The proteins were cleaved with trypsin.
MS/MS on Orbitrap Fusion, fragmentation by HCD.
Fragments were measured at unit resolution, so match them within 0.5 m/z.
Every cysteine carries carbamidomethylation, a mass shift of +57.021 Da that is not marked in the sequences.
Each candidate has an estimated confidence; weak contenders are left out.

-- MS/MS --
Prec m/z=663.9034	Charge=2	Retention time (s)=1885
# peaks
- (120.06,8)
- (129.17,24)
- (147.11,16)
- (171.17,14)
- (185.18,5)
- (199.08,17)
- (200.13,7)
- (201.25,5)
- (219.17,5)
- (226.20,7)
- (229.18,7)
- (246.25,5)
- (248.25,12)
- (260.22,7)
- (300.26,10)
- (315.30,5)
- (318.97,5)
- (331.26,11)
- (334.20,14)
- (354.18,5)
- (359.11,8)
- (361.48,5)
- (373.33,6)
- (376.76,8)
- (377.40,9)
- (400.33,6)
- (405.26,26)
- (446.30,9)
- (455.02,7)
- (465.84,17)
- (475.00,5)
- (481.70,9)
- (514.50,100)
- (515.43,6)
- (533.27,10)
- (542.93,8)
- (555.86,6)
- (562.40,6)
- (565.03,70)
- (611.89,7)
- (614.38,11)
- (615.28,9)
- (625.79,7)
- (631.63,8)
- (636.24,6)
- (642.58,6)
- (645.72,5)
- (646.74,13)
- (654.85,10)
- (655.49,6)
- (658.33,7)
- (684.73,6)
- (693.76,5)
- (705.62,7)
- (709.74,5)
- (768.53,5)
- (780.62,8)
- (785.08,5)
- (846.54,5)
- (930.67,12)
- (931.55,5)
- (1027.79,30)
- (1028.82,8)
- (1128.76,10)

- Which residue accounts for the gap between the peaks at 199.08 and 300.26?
  The spacing comes out at 101.18. That corresponds to threonine (T), residue mass 101.05.

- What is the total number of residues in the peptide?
  13 residues in total.

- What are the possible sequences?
  VVTPPKSGSLITK
Estimated confidence: high

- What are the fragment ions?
  y_1: 147.11
y_2: 248.25
y_7: 705.62
y_9: 930.67
y_9^2: 465.84
y_10: 1027.79
y_10^2: 514.50
y_11: 1128.76
y_11^2: 565.03
y_12^2: 614.38
b_2: 199.08
b_3: 300.26
y_1-18: 129.17
a_2: 171.17
parent-18^2: 654.85
y_9 isotope: 931.55
y_10 isotope: 1028.82

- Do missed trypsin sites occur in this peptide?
  Yes: after K6 (1 in all).

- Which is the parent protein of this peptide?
  4-aminobutyrate aminotransferase (BK022_07610, A0A1S1P7B8), residues 73 to 85.

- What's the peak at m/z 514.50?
  At m/z 514.50: y_10^2, corresponding to the last 10 residues (PPKSGSLITK), charge 2+.

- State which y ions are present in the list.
  y1, y2, y7, y9, y10, y11 and y12.